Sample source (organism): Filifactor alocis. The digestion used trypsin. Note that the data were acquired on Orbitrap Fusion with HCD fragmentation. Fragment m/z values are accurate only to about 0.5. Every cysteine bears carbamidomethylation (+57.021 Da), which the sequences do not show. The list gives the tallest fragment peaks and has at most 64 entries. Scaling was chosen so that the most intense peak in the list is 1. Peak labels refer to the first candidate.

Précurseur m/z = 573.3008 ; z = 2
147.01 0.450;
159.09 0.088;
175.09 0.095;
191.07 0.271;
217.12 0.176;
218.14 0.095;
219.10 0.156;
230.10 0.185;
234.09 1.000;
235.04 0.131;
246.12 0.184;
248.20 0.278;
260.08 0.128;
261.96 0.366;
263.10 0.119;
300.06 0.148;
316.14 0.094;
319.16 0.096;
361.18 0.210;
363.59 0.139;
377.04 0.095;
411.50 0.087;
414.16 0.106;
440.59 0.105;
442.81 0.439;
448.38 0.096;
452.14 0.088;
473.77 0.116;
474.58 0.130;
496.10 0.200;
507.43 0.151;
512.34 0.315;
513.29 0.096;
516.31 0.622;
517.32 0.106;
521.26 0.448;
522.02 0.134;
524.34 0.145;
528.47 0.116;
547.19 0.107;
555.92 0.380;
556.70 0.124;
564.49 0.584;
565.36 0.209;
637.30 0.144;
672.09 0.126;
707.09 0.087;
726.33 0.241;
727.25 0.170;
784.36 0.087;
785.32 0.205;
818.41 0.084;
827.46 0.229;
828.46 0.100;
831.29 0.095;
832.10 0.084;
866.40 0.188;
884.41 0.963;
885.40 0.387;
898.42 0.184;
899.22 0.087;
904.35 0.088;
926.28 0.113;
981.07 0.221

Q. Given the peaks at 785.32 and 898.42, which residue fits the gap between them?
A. Peak-to-peak difference 113.10; matches leucine or isoleucine (L/I), residue mass 113.08.

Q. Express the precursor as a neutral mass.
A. It is 1144.587 Da, since (m/z − 1.00728) × 2 gives that value.

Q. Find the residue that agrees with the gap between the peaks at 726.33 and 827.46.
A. Subtraction gives 101.13, which matches the residue mass of threonine (T) (101.05).

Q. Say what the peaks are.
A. y1 (147.01), y2 (248.20), y3 (361.18), y6 (726.33), y7 (827.46), y7 2+ (414.16), y8 (884.41), y8 2+ (442.81), y9 2+ (516.31), b2 (261.96), b3 (319.16), b7 (785.32), b8 (898.42), y2-H2O (230.10), y8-H2O (866.40), a2 (234.09), prec-H2O 2+ (564.49), y7 isotope (828.46), y8 isotope (885.40)

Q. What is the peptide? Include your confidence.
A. NFGTHDILTK (0.99)

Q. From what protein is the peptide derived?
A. SLH domain-containing protein (HMPREF0389_00408, D6GS52), residues 237 to 246.

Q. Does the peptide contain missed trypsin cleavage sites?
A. Zero missed sites.

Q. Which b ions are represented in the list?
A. b2, b3, b7 and b8.

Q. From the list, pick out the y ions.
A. y1, y2, y3, y6, y7, y8 and y9.